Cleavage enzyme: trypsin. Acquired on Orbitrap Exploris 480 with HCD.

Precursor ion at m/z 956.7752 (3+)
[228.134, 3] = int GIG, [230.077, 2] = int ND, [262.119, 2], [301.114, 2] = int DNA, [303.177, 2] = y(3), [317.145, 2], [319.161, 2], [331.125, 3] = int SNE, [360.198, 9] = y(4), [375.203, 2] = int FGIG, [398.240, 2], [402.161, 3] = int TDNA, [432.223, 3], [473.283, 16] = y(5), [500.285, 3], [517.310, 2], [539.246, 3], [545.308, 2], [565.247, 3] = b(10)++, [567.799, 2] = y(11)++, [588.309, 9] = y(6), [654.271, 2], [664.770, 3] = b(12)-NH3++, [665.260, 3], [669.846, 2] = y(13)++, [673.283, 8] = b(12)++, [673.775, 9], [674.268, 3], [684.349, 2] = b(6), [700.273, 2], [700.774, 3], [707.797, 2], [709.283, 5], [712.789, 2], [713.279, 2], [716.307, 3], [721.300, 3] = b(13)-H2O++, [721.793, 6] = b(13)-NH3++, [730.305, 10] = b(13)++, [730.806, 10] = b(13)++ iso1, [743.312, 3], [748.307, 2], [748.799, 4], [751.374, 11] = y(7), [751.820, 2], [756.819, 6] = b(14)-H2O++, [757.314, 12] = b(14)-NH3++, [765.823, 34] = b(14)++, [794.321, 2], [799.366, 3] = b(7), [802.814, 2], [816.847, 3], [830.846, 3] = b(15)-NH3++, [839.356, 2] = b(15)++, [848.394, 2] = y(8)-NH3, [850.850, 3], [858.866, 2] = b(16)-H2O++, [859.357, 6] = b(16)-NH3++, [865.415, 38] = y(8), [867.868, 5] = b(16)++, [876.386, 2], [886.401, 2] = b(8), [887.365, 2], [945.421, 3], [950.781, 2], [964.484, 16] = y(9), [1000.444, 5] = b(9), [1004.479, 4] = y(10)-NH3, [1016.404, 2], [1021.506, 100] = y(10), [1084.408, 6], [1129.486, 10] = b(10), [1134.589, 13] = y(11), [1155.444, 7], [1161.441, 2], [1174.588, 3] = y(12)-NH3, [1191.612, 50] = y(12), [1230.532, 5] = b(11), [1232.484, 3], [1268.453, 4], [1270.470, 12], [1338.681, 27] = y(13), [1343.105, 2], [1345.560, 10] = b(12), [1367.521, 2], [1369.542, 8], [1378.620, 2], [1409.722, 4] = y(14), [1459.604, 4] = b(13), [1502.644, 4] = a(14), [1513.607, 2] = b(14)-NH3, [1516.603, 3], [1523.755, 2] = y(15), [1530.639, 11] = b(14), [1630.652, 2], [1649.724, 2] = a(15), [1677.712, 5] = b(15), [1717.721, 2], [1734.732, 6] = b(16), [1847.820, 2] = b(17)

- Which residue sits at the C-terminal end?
  Arginine, i.e. R.

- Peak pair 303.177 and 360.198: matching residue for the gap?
  The peaks are 57.021 apart, matching glycine (G) with residue mass 57.021.

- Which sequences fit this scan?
  * IANNDRDSNETDNAFGIGVNYDLGGAR 99%

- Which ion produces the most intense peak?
  The annotation at m/z 1021.506 is y(10), which stands for the last 10 residues (GVNYDLGGAR), charge 1+.

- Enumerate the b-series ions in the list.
  b6, b7, b8, b9, b10, b11, b12, b13, b14, b15, b16 and b17.